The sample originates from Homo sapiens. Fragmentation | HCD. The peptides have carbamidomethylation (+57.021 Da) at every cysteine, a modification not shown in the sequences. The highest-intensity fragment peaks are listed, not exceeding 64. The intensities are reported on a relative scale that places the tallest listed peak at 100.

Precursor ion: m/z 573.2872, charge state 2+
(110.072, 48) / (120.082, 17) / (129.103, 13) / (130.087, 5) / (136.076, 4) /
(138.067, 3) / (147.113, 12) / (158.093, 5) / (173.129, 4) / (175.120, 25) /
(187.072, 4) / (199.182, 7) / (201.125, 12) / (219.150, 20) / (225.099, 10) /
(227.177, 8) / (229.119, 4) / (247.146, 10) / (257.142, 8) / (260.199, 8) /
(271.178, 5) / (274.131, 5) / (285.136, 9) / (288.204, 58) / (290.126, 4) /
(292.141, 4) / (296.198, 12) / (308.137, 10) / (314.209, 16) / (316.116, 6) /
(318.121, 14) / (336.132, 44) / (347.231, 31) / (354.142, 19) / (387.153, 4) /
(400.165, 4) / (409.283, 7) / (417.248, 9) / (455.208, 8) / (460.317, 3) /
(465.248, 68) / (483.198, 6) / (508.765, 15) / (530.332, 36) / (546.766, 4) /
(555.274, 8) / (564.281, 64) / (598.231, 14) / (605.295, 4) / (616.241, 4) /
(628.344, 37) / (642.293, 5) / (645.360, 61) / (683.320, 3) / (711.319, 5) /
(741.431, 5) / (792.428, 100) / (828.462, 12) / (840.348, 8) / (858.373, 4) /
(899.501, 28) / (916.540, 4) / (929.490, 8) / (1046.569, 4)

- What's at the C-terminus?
  Arginine, symbol R.

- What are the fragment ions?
  m/z 175.120: y1 +R
m/z 288.204: y2 +L
m/z 417.248: y3 +E
m/z 530.332: y4 +L
m/z 645.360: y5 +D
m/z 792.428: y6 +F
m/z 929.490: y7 +H
m/z 465.248: y7++
m/z 508.765: y8++ +S
m/z 354.142: b3 +ESH
m/z 616.241: b5 +FD
m/z 858.373: b7 +LE
m/z 158.093: y1-NH3
m/z 271.178: y2-NH3
m/z 336.132: b3-H2O
m/z 483.198: b4-H2O
m/z 598.231: b5-H2O
m/z 711.319: b6-H2O
m/z 564.281: parent-H2O++
m/z 201.125: internal DL-CO
m/z 225.099: internal SH
m/z 229.119: internal DL
m/z 257.142: internal HF-CO
m/z 285.136: internal HF
m/z 400.165: internal HFD
m/z 110.072: H immonium
m/z 120.082: F immonium

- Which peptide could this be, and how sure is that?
  ESHFDLELR
Posterior probability: 99%
Runners-up: none in contention

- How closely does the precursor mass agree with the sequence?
  Using the theoretical m/z of 573.2829, one obtains an error of +7.5 ppm.

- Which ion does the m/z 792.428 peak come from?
  m/z: 792.428 | Ion: y6 | Description: the last 6 residues (FDLELR), charge 1+

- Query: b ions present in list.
  b3, b5 and b7.